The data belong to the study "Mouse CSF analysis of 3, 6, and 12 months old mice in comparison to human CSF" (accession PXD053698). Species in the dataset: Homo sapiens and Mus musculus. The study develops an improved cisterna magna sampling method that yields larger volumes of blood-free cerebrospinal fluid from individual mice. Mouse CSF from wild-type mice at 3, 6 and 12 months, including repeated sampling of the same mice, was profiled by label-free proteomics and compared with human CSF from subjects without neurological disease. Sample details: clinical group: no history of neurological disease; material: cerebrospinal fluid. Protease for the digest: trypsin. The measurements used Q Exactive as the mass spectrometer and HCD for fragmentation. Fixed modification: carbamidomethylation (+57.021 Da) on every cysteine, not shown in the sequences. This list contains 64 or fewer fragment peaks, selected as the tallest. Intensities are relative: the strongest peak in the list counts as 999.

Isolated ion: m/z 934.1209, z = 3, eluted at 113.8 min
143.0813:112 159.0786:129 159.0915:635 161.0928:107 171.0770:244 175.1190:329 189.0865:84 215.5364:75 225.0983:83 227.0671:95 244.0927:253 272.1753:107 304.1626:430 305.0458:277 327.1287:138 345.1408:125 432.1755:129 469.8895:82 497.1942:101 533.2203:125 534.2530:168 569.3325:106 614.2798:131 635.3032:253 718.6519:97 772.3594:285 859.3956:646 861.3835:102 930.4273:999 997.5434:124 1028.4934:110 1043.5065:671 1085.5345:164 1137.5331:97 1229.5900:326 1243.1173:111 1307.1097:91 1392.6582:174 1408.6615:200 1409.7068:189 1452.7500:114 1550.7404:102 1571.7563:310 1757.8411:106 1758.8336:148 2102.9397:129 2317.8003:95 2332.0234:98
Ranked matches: no confident match